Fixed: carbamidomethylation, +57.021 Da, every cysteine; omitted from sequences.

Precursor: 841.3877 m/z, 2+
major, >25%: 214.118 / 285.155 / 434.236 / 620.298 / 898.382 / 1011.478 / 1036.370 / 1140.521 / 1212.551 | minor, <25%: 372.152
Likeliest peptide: VNAADAEIYDADGTTR (0.90)
Molecular formula: C69H108N20O29
Theoretical neutral mass: 1680.7591 Da
Error: +1.0 ppm
Explained intensity: 84%
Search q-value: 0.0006
Peaks accounted for: 214.118 (b_2+), 285.155 (b_3+), 372.152 (int. NAAD), 434.236 (y_4+), 620.298 (y_6+), 898.382 (y_8+), 1011.478 (y_9+), 1140.521 (y_10+)

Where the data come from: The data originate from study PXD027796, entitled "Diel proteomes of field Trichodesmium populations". Field populations of the nitrogen-fixing cyanobacterium Trichodesmium were sampled over a diel cycle in the subtropical Atlantic to follow day-night oscillations of the proteome. Colonies were collected in biological triplicate at several time points, and the study asks how photosynthesis and nitrogen fixation can occur together during the day. Conditions of this sample: organism: Trichodesmium; material: colonies of mixed morphology; setting: open ocean surface, subtropical Atlantic; extract: SDS protein extract, tryptic digest. Protease for the digest: trypsin. Data were collected on Q Exactive HF.